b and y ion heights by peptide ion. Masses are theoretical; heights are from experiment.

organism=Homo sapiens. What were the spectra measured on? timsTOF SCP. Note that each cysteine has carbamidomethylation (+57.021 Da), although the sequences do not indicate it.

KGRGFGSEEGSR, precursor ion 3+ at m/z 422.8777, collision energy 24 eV
319.172[56] = y3
448.215[54] = y4
546.757[66] = b11(2+)
569.765[100] = y11(2+)
577.258[41] = y5
721.311[37] = y7
819.411[35] = b8
868.380[20] = y8

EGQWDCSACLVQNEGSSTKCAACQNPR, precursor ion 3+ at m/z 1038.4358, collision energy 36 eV
315.130[13] = b3
386.215[79] = y3
501.209[97] = b4
514.273[13] = y4
616.236[31] = b5
646.795[100] = y11(2+)
690.311[89] = y12(2+)
745.341[94] = y6
776.267[54] = b6
816.378[28] = y7
904.394[34] = y16(2+)
1010.470[75] = y18(2+)
1094.367[73] = b9
1205.551[52] = y10
1292.583[58] = y11

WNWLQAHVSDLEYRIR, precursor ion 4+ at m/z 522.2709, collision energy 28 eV
301.130[55] = b2
304.187[51] = y4(2+)
425.251[55] = y6(2+)
444.304[60] = y3
526.280[83] = y8(2+)
575.814[38] = y9(2+)
644.344[52] = y10(2+)
679.862[100] = y11(2+)
743.892[64] = y12(2+)
800.434[50] = y13(2+)
849.494[73] = y6
1035.516[66] = b8

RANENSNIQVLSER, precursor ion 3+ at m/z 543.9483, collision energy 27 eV
228.146[53] = b2
293.141[8] = b5(2+)
304.162[42] = y2
336.657[52] = b6(2+)
342.188[26] = b3
366.206[27] = y6(2+)
391.194[50] = y3
393.678[58] = b7(2+)
450.220[17] = b8(2+)
471.231[58] = b4
504.278[99] = y4
514.249[73] = b9(2+)
585.274[60] = b5
603.346[100] = y5
620.326[36] = b11(2+)
672.306[43] = b6
728.363[36] = b13(2+)
731.405[61] = y6
786.349[41] = b7
844.489[26] = y7
899.433[24] = b8

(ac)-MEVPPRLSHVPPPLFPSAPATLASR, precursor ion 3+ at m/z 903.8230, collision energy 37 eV
358.208[46] = y7(2+)
393.727[62] = y8(2+)
402.169[41] = b3
485.769[60] = y10(2+)
545.279[55] = b9(2+)
547.320[17] = y5
559.304[51] = y11(2+)
594.813[21] = b10(2+)
643.340[93] = b11(2+)
664.372[37] = y13(2+)
691.866[37] = b12(2+)
712.898[62] = y14(2+)
715.410[48] = y7
761.425[100] = y15(2+)
796.935[42] = b14(2+)
810.959[43] = y16(2+)
870.469[38] = b15(2+)
873.479[30] = y9
952.492[20] = b8
970.532[29] = y10
1089.551[15] = b9
1117.600[21] = y11
1188.619[16] = b10
1424.790[23] = y14

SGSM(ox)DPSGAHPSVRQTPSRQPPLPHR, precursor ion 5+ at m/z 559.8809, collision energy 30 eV
312.178[55] = y2
409.231[60] = y3
472.182[36] = b10(2+)
494.155[79] = b5
619.367[39] = y5
707.389[100] = y12(2+)
716.420[67] = y6
755.839[21] = b15(2+)
844.479[42] = y7

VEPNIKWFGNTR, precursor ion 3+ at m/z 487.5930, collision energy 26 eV
229.118[38] = b2
447.231[88] = y4
454.741[81] = y7(2+)
511.283[24] = y8(2+)
536.285[16] = b9(2+)
553.298[37] = b5
568.304[61] = y9(2+)
594.299[60] = y5
616.830[100] = y10(2+)
643.830[67] = b11(2+)
780.379[58] = y6
908.474[38] = y7
1021.558[59] = y8
1135.601[8] = y9

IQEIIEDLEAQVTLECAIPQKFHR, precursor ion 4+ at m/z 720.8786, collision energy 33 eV
242.150[93] = b2
371.193[100] = b3
459.246[61] = y3
484.277[72] = b4
578.806[67] = y9(2+)
597.361[29] = b5
643.327[35] = y10(2+)
699.869[69] = y11(2+)
726.403[35] = b6
750.393[59] = y12(2+)
799.927[86] = y13(2+)
812.453[38] = y6
841.430[54] = b7
863.956[67] = y14(2+)
899.475[85] = y15(2+)
925.537[12] = y7
1083.557[11] = b9
1154.594[56] = b10
1156.604[32] = y9
1398.731[28] = y11

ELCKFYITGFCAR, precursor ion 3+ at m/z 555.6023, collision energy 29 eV
243.134[31] = b2
246.156[14] = y2
403.165[11] = b3
406.187[15] = y3
528.265[20] = b8(2+)
531.260[12] = b4
553.255[25] = y4
610.277[100] = y5
631.821[14] = y10(2+)
678.328[27] = b5
711.324[68] = y6
711.836[24] = y11(2+)
824.408[26] = y7
841.391[31] = b6
1134.540[32] = y9